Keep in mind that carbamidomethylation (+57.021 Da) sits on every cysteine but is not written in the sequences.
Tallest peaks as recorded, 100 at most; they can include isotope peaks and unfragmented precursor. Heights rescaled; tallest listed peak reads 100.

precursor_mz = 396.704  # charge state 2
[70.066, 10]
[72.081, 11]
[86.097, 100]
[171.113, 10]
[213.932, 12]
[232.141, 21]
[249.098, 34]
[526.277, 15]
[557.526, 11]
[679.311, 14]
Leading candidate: IGAGFDGR 90%
PTMs: none
Elemental formula: C34H53N11O11
Calculated mass: 791.3926 Da
Share of listed intensity explained: 61%
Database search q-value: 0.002
Matched peaks: 86.097 (imm L/I); 171.113 (b2); 232.141 (y2); 679.311 (y7)

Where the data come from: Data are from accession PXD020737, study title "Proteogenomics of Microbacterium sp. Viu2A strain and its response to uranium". Source species: Microbacterium sp. The sample was digested using trypsin. Instrument = Q Exactive HF.